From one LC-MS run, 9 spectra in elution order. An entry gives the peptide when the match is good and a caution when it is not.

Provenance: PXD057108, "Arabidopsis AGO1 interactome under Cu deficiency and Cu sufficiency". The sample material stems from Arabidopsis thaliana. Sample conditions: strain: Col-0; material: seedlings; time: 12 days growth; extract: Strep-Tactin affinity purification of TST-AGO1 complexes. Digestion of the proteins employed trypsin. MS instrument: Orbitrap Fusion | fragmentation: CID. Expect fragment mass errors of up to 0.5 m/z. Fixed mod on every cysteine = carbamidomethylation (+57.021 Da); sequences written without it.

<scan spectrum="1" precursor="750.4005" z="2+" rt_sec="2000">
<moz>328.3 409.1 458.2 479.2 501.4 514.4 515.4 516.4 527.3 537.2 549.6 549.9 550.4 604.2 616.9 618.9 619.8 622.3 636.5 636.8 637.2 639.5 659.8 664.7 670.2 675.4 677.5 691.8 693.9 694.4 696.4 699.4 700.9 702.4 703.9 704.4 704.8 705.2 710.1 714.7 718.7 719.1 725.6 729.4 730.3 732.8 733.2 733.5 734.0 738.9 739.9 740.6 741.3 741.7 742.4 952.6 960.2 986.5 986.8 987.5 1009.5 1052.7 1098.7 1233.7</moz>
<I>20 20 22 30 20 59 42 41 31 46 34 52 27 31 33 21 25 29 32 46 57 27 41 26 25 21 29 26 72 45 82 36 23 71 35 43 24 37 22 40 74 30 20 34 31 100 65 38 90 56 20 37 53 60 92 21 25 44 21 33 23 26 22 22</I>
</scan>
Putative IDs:
1) ILAESAREDLPER selected as M+1: uncertain, 50%
Interpreted peaks:
458.2: y7 2+
514.4: y4 or b5
637.2: y11 2+
741.3: parent-H2O 2+
1098.7: b10

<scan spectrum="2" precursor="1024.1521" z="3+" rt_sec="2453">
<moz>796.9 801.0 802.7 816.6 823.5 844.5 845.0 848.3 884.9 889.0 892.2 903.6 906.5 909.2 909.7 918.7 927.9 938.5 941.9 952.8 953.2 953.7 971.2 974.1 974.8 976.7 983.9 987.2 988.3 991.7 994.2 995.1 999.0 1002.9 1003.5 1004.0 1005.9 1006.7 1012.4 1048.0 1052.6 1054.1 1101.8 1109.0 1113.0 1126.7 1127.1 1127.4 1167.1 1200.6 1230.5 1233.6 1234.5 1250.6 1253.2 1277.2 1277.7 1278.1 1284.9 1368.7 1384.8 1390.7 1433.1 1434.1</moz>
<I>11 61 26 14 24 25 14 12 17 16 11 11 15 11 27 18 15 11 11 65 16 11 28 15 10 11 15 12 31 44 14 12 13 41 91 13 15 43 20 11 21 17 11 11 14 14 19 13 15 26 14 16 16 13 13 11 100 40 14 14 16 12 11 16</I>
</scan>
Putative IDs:
1) SDNSLSSQFVTSESPANTAQQDSGKEAVGK selected as M+1: probable, 90%
Interpreted peaks:
801.0: y16 2+
844.5: y17 2+
909.2: y18 2+
952.8: y19 2+
1002.9: y20 2+
1052.6: y21 2+
1233.6: y24 2+
1277.2: y25 2+
1434.1: y28 2+ or b28 2+

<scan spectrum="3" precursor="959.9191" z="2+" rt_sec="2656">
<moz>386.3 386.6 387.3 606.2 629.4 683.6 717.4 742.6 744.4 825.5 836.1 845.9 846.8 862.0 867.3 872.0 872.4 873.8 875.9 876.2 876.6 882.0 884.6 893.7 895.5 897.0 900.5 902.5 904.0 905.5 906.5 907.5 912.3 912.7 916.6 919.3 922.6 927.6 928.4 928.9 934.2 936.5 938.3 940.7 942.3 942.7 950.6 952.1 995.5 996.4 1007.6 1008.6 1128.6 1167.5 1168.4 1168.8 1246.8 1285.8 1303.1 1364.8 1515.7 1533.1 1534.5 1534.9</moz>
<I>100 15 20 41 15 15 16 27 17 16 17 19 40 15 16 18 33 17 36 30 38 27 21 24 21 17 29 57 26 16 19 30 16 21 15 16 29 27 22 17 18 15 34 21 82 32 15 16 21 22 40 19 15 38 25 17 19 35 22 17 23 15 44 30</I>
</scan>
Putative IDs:
1) TAENFAN(+0.98)YTGDQGYPGGR: outside chance, 25%
2) TAEN(+0.98)FANYTGDQGYPGGR: outside chance, 15%
Interpreted peaks for the leading candidate:
386.3: y4
606.2: y6
717.4: y7-NH3
884.6: a8
895.5: b8-NH3
906.5: y9
912.3: b8
995.5: b9-H2O
996.4: b9-NH3
1007.6: y10
1008.6: y10 13C
1167.5: b11-H2O
1168.4: b11-H2O 13C
1285.8: y12
1515.7: b14-H2O

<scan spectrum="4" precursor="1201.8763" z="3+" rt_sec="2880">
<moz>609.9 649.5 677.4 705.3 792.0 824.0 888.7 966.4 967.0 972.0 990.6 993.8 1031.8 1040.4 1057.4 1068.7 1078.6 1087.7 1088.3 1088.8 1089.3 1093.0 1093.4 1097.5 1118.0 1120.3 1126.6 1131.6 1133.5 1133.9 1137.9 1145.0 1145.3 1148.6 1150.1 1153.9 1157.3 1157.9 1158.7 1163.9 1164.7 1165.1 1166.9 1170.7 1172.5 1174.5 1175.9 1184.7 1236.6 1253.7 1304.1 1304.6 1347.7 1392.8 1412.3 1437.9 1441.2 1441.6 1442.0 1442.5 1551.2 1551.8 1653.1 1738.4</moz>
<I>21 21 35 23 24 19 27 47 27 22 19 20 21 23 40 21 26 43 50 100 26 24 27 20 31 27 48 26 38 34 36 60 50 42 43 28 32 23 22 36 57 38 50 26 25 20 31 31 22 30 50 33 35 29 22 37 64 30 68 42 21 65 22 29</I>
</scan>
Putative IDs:
1) ESGTQGYTSSWSSASGVANTYQTPHSEPIAMEN(+0.98)K: uncertain, 40%
2) ESGTQGYTSSWSSASGVANTYQTPHSEPIAMENK selected as M+1: outside chance, 10%
3) ESGTQGYTSSWSSASGVAN(+0.98)TYQTPHSEPIAMENK: outside chance, 10%
Interpreted peaks for the leading candidate:
705.3: b7-H2O
966.4: y17 2+
1088.3: y20 2+
1175.9: b23 2+
1184.7: b11
1236.6: y11-NH3
1253.7: y11
1304.1: y24 2+
1441.2: y27 2+
1551.2: y29 2+

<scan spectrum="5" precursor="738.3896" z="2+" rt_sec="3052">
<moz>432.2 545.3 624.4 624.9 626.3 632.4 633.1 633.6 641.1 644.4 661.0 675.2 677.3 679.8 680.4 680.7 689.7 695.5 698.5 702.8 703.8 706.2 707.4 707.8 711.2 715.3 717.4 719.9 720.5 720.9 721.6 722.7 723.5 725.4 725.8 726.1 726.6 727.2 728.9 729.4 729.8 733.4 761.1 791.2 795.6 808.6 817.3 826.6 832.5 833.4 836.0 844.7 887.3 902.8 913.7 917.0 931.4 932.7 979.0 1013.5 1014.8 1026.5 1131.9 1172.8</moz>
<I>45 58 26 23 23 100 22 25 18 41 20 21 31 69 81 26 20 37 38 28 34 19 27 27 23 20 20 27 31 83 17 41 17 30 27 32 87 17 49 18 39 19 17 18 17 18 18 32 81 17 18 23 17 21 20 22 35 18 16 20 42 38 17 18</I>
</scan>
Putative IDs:
1) ASSVAQ(+0.98)VVTSLQER: probable, 95%
Interpreted peaks:
432.2: y3
545.3: y4 or b6
626.3: b7-H2O
632.4: y5
644.4: b7
715.3: y6-H2O or a8
725.4: b8-H2O
729.4: parent-H2O 2+
733.4: y6
832.5: y7
833.4: y7 13C
931.4: y8 or b10
1026.5: b11-H2O
1172.8: b12

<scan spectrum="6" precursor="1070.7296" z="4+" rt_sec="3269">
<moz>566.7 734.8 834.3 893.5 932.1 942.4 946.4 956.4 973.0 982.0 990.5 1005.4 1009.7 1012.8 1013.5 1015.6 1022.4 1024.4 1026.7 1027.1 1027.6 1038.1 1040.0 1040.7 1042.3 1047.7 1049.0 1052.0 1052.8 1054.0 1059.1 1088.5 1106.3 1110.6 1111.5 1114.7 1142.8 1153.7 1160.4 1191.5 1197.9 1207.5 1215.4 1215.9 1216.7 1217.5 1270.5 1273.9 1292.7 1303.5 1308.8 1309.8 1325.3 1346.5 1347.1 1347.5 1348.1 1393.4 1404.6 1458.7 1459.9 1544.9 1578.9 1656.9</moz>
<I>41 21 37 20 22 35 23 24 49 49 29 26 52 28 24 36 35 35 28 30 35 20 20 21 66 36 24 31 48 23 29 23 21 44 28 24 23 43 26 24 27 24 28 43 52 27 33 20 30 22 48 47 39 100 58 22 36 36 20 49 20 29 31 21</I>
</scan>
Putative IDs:
1) NQNDYGEETAIEPNAEGKPAYNKDDFFDTISCNQLDR selected as M+1: uncertain, 55%
Interpreted peaks:
1005.4: y8
1015.6: y26 3+
1088.5: y9-H2O
1110.6: y29 3+
1153.7: y30 3+
1160.4: y19 2+
1207.5: a11
1215.9: y32 3+
1325.3: b24 2+
1346.5: y35 3+ or b12-H2O

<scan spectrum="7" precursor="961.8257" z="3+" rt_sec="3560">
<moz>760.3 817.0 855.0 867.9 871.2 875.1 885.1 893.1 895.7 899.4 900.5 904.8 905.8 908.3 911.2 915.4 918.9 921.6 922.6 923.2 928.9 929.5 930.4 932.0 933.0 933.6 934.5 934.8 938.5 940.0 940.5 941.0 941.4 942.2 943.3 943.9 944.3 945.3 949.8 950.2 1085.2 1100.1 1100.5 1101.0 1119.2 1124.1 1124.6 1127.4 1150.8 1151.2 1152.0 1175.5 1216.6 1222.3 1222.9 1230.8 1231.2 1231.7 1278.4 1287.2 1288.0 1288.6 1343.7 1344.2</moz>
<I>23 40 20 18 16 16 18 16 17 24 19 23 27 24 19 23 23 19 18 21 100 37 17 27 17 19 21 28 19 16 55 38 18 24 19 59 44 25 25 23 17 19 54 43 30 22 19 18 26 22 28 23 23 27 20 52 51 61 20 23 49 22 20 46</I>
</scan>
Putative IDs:
1) VPIICTGNDFSTLYAPLIRDGRM(+15.99)EK selected as M+1: outside chance, 25%
2) VPIICTGN(+0.98)DFSTLYAPLIRDGRM(+15.99)EK: outside chance, 10%
Interpreted peaks for the leading candidate:
928.9: y24 3+
932.0: b17 2+
1100.1: y19 2+
1124.1: b20 2+
1150.8: y20 2+
1287.2: y22 2+
1343.7: y23 2+

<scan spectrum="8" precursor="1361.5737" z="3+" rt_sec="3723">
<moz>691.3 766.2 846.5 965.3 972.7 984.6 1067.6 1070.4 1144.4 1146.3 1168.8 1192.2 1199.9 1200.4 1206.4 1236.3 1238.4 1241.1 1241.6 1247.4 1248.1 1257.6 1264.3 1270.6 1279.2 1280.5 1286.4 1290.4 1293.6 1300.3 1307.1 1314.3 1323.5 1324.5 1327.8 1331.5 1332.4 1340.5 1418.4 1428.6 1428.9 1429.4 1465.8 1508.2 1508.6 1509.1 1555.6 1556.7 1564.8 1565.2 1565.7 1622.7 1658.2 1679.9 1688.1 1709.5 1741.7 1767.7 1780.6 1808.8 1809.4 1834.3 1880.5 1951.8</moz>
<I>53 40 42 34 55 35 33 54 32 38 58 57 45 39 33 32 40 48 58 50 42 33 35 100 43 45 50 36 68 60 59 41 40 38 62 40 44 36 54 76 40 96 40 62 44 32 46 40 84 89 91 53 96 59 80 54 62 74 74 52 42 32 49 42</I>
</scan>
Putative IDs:
1) GFDFGSDDILCSYDDYTNQDSSN(+0.98)GPHSDPAIAASNSNK: uncertain, 40%
2) GFDFGSDDILCSYDDYTNQDSSNGPHSDPAIAASNSNK selected as M+1: outside chance, 35%
3) GFDFGSDDILCSYDDYTN(+0.98)QDSSNGPHSDPAIAASNSNK: outside chance, 10%
Interpreted peaks for the leading candidate:
691.3: y7
972.7: y10
1067.6: b10
1206.4: y34 3+
1428.6: y27 2+
1465.8: y15
1508.6: y28 2+
1565.2: y29 2+
1767.7: b33 2+
1780.6: y33 2+
1808.8: y34 2+

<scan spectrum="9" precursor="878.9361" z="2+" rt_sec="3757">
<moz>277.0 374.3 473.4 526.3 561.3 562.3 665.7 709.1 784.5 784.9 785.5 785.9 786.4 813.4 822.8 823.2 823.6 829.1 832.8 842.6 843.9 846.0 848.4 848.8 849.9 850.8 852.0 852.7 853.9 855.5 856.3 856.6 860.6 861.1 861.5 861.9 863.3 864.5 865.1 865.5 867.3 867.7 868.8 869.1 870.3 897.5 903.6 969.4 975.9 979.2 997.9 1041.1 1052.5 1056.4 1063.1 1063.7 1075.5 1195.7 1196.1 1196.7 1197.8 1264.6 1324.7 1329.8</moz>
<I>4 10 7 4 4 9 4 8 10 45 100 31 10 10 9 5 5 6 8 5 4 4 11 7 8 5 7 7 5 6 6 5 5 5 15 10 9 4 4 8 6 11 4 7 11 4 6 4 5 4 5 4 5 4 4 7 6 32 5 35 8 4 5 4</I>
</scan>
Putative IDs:
1) STPFQ(+0.98)PYSEVFGIQR: outside chance, 20%
2) STPFQ(+0.98)PYSEVFGLQR: outside chance, 10%
Interpreted peaks for the leading candidate:
473.4: y4
562.3: b5
784.9: y13 2+
848.4: y7
1195.7: y10